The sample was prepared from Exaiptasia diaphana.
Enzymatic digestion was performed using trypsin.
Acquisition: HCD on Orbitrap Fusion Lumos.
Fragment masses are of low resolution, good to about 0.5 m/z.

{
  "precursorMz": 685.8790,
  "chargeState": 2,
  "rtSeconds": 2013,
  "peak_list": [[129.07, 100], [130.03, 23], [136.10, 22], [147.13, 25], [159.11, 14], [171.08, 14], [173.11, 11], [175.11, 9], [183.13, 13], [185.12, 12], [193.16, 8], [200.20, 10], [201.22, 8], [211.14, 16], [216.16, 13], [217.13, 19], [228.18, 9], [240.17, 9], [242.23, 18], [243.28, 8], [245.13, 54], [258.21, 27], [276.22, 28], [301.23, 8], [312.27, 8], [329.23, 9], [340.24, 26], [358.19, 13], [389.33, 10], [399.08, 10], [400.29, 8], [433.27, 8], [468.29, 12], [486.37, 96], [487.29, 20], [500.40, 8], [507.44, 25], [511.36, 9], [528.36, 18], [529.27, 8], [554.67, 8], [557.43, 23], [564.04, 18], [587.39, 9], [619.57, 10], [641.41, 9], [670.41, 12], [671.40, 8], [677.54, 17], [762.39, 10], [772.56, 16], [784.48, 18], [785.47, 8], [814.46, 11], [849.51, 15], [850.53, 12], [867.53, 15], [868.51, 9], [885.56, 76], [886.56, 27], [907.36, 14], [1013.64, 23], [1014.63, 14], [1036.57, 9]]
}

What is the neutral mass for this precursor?
With 1.00728 as the proton mass, (m/z − 1.00728) × 2 = 1369.743 Da.

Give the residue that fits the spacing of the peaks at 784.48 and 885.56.
Here the gap is 101.08, a match for threonine (T) with its residue mass of 101.05.

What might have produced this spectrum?
DELKTNLAPLEK 0.99

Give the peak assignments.
147.13 -> y1+ +K, 276.22 -> y2+ +E, 389.33 -> y3+ +L, 486.37 -> y4+ +P, 557.43 -> y5+ +A, 670.41 -> y6+ +L, 784.48 -> y7+ +N, 885.56 -> y8+ +T, 1013.64 -> y9+ +K, 507.44 -> y9++, 564.04 -> y10++ +L, 245.13 -> b2+ +DE, 358.19 -> b3+ +L, 587.39 -> b5+ +KT, 814.46 -> b7+ +NL, 129.07 -> y1-H2O+, 258.21 -> y2-H2O+, 340.24 -> b3-H2O+, 217.13 -> a2+, 468.29 -> b4-H2O+ or y4-H2O+, 867.53 -> b8-H2O+ or y8-H2O+, 487.29 -> y4+ 13C, 785.47 -> y7+ 13C, 886.56 -> y8+ 13C, 1014.63 -> y9+ 13C